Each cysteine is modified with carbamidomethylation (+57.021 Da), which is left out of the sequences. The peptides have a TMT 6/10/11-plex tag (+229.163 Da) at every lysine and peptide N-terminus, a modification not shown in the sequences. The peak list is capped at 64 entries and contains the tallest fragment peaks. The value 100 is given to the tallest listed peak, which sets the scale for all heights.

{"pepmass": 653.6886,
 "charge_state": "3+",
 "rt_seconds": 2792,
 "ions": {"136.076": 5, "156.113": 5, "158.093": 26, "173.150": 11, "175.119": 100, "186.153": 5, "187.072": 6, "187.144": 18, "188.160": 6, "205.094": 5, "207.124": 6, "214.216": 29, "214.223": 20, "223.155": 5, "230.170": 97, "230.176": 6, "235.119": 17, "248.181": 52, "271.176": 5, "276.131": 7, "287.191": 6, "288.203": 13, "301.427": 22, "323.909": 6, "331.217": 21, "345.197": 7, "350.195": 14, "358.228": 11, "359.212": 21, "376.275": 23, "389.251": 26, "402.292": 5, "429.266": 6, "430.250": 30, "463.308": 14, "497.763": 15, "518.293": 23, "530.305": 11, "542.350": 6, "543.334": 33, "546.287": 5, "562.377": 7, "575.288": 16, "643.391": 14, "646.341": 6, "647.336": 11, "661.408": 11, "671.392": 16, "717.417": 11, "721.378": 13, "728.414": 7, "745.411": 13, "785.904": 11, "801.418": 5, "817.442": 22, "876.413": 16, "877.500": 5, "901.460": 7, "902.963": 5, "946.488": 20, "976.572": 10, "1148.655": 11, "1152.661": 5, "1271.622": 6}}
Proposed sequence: Q[Deamidated]ALQGEREGLEETLR
Certainty: 70%
Runners-up: QALQ[Deamidated]GEREGLEETLR [15%]
Localization is not certain.
Protein match: Neurofilament light polypeptide (Nefl, P08551) | Protein positions: 158-172 | Taxon: Mus musculus
Matched peaks (first sequence): {"158.093": "y1-NH3+", "175.119": "y1+", "187.072": "GE internal", "230.170": "whole tag", "271.176": "y2-NH3+", "288.203": "y2+", "331.217": "a1+", "359.212": "b1+", "389.251": "y3+", "430.250": "b2+", "518.293": "y4+", "543.334": "b3+", "647.336": "y5+", "671.392": "b4+", "721.378": "b11++", "728.414": "b5+", "785.904": "b12++", "817.442": "y7+", "946.488": "y8+", "1271.622": "y11-NH3+"}

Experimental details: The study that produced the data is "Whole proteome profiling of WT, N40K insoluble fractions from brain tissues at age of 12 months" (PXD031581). The sample derives from Mus musculus. The protein sample was treated with trypsin for digestion. MS/MS on Q Exactive HF, fragmentation by HCD.